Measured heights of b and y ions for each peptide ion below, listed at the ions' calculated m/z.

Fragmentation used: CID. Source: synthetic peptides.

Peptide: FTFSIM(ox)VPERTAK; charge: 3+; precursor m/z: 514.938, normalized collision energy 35
147.113 1 = y1,
160.102 1 = y3^2+,
218.150 1 = y2,
238.153 3 = y4^2+,
249.123 87 = b2,
302.674 1 = y5^2+,
319.198 1 = y3,
351.201 6 = y6^2+,
396.192 2 = b3,
400.735 2 = y7^2+,
474.253 24 = y8^2+,
475.299 2 = y4,
483.224 14 = b4,
596.308 1 = b5,
604.341 1 = y5,
612.808 1 = b10^2+,
663.332 1 = b11^2+,
698.369 100 = y12^2+,
698.850 100 = b12^2+,
701.394 8 = y6,
743.343 1 = b6,
800.462 4 = y7,
842.412 1 = b7,
947.498 1 = y8,
1068.507 1 = b9,
1294.682 1 = y11

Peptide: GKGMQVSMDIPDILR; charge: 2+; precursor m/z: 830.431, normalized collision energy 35
243.145 3 = b3,
288.203 4 = y2,
374.186 9 = b4,
401.287 32 = y3,
410.196 4 = b8^2+,
421.243 2 = y7^2+,
502.244 8 = b5,
516.314 4 = y4,
524.252 3 = b10^2+,
530.279 5 = y9^2+,
601.313 30 = b6,
613.367 77 = y5,
630.292 5 = b12^2+,
643.842 16 = y11^2+,
688.345 10 = b7,
709.363 11 = y12^2+,
726.451 71 = y6,
743.376 14 = b14^2+,
801.921 33 = y14^2+,
819.385 12 = b8,
841.478 23 = y7,
934.412 40 = b9,
972.518 22 = y8,
1047.496 52 = b10,
1059.550 100 = y9,
1144.549 5 = b11,
1158.619 53 = y10,
1259.576 23 = b12,
1286.677 29 = y11,
1372.660 8 = b13,
1417.718 5 = y12,
1474.739 15 = y13,
1485.744 10 = b14

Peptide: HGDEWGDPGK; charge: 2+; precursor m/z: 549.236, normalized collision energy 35
195.088 2 = b2,
204.134 5 = y2,
237.121 1 = y5^2+,
301.187 68 = y3,
310.115 2 = b3,
313.122 1 = b5^2+,
330.161 1 = y6^2+,
341.633 1 = b6^2+,
394.682 1 = y7^2+,
399.146 1 = b7^2+,
416.214 1 = y4,
439.157 4 = b4,
447.672 1 = b8^2+,
452.196 1 = y8^2+,
473.235 1 = y5,
476.183 1 = b9^2+,
625.237 3 = b5,
659.315 3 = y6,
682.258 1 = b6,
788.357 2 = y7,
797.285 100 = b7,
894.338 1 = b8,
903.384 3 = y8,
951.359 2 = b9,
960.406 7 = y9

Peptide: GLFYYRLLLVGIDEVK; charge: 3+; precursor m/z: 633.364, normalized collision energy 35
246.181 1 = y2,
318.181 1 = b3,
330.682 1 = y6^2+,
375.224 2 = y3,
380.216 11 = y7^2+,
400.708 3 = b6^2+,
436.758 6 = y8^2+,
457.250 4 = b7^2+,
481.245 4 = b4,
490.251 7 = y4,
493.300 2 = y9^2+,
513.792 32 = b8^2+,
549.842 1 = y10^2+,
570.334 63 = b9^2+,
603.335 15 = y5,
619.868 100 = b10^2+,
627.893 1 = y11^2+,
644.308 1 = b5,
648.379 10 = b11^2+,
660.356 79 = y6,
704.921 9 = b12^2+,
709.424 9 = y12^2+,
759.425 35 = y7,
762.435 7 = b13^2+,
790.956 14 = y13^2+,
800.409 5 = b6,
864.490 37 = y14^2+,
872.509 27 = y8,
876.490 13 = b15^2+,
913.493 3 = b7,
985.593 1 = y9,
1026.577 9 = b8,
1098.677 1 = y10,
1139.661 7 = b9

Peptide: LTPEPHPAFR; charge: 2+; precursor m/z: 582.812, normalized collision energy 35
175.119 1 = y1,
215.139 1 = b2,
312.192 1 = b3,
314.172 1 = y5^2+,
322.187 1 = y2,
338.177 1 = b6^2+,
362.698 6 = y6^2+,
393.224 1 = y3,
427.219 1 = y7^2+,
441.234 1 = b4,
475.746 100 = y8^2+,
490.277 2 = y4,
495.756 1 = b9^2+,
526.270 2 = y9^2+,
538.287 1 = b5,
627.336 1 = y5,
675.346 1 = b6,
724.389 13 = y6,
772.399 1 = b7,
843.436 1 = b8,
853.432 1 = y7,
950.484 7 = y8,
990.504 1 = b9,
1051.532 1 = y9

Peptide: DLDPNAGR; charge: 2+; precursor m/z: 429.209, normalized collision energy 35
175.119 1 = y1,
209.114 1 = y4^2+,
229.118 44 = b2,
232.140 2 = y2,
257.640 11 = y5^2+,
303.178 1 = y3,
315.154 16 = y6^2+,
344.145 68 = b3,
371.696 1 = y7^2+,
417.220 2 = y4,
441.198 1 = b4,
514.273 100 = y5,
555.241 1 = b5,
626.278 2 = b6,
629.300 100 = y6,
683.299 1 = b7